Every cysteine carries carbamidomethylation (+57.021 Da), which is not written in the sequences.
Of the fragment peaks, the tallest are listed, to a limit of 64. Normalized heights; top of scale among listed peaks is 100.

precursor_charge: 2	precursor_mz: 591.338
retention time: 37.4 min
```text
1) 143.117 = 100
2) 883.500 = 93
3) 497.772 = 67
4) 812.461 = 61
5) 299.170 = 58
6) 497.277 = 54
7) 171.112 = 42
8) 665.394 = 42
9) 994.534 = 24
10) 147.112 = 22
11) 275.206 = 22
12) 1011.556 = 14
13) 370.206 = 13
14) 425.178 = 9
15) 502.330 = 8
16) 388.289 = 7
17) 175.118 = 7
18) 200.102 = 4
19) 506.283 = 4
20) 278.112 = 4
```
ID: GLQAFYNLKK (99%)
Formula: C56H88N14O14; Share of listed intensity explained: 91%; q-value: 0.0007; Precursor neutral mass: 1180.661 Da
Assignments: 143.117 is a2; 147.112 is y1; 171.112 is b2; 200.102 is internal-QA; 275.206 is y2; 278.112 is internal-YN; 299.170 is b3; 370.206 is b4; 388.289 is y3; 425.178 is internal-FYN; 497.772 is y8-NH3²⁺; 502.330 is y4; 506.283 is y8²⁺; 665.394 is y5; 812.461 is y6; 883.500 is y7; 994.534 is y8-NH3; 1011.556 is y8

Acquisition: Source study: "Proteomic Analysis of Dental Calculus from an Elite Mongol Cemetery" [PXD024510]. Experimental condition: organism: Homo sapiens; material: dental calculus (archaeological); extract: SP3 protein extraction, trypsin digest. Protease used: trypsin. Spectra were acquired on Q Exactive.